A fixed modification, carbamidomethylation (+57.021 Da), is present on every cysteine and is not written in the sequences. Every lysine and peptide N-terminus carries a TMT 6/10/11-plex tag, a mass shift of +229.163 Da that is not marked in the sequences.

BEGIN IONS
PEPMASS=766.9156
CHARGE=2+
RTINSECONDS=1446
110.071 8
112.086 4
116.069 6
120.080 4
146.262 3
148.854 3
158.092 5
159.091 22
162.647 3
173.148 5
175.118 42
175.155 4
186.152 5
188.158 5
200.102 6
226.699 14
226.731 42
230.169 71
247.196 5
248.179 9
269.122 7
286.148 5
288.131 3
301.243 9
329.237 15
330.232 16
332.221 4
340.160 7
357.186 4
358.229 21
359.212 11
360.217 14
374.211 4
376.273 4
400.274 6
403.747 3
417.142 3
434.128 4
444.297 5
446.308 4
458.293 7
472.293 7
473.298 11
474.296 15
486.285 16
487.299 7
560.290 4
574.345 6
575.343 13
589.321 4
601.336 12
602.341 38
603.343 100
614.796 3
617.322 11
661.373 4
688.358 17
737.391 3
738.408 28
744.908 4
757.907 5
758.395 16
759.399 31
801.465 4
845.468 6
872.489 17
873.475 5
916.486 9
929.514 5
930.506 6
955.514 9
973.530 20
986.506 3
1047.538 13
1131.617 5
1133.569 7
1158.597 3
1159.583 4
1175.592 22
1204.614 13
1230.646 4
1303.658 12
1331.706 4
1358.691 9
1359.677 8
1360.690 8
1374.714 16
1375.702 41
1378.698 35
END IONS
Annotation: y1 (175.118), y3 (374.211), y4 (560.290), y7 (845.468), y8 (916.486), y9 (1047.538), y10 (1175.592), b1 (358.229), b2 (486.285), b3 (617.322), b4 (688.358), b5 (759.399), b6 (872.489), b7 (973.530), b8 (1159.583), b9 (1230.646), b10 (1358.691), y1-NH3 (158.092), y2-NH3 (286.148), y3-NH3 (357.186), b7-H2O (955.514), a1 (330.232), a2 (458.293), a3 (589.321), a8 (1131.617), prec-H2O 2+ (757.907), prec-NH3 2+ (758.395), imm. R-NH3 (112.086), imm. W (159.091), tag ion (230.169), b10 isotope (1359.677), b10 2nd isotope (1360.690)
What it could be:
1. QQMAALTWAQR 90%
Modified residues: only the fixed ones
Chemical formula: C64[13C]4H110N19[15N]O18S
Theoretical neutral mass: 1531.8132 Da
Matched intensity: 41%
Bond coverage: 10 of 10
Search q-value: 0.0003
Precursor neutral mass: 1531.817 Da
Residues whose order the peaks leave open: none

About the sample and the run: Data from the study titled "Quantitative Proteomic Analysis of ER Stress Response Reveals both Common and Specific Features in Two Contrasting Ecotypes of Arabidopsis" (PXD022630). Sample origin: Arabidopsis thaliana. The sample: material: whole seedlings. Digestion enzyme: trypsin. MS2 spectra: HCD, acquired on Q Exactive.